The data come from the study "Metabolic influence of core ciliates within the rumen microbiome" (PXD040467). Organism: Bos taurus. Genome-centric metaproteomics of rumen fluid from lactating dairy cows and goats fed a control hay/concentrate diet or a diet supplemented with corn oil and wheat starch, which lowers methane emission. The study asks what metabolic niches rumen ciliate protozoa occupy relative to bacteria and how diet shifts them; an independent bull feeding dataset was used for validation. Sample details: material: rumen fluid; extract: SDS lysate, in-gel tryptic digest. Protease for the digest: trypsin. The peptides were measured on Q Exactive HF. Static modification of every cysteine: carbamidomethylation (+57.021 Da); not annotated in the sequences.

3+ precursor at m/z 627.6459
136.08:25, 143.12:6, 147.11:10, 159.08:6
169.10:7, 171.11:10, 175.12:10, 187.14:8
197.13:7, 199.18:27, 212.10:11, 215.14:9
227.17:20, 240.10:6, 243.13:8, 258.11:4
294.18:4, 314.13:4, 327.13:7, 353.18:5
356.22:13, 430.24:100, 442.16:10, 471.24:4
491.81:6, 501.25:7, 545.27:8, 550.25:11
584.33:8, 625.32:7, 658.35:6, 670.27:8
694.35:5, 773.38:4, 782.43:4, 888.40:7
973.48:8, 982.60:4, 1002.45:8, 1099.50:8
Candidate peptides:
#1 LLELDPTPNDDLDPGTR 99%
Molecular formula: C80H129N21O31
Share of listed intensity explained: 70%
Residues whose order the peaks leave open: L4-D5, P6-T7, P14-T16
Annotated peaks:
mz,ion
159.08,GT internal
175.12,y1
199.18,a2
212.10,PN internal
215.14,LE-CO internal
227.17,b2
243.13,LE internal
314.13,DPT internal
327.13,PND internal
356.22,b3
430.24,y4
442.16,PNDD internal
471.24,LELD internal
545.27,y5
550.25,y10++
584.33,b5
658.35,y6
670.27,PNDDLD internal
773.38,y7
782.43,b7
888.40,y8
1002.45,y9
1099.50,y10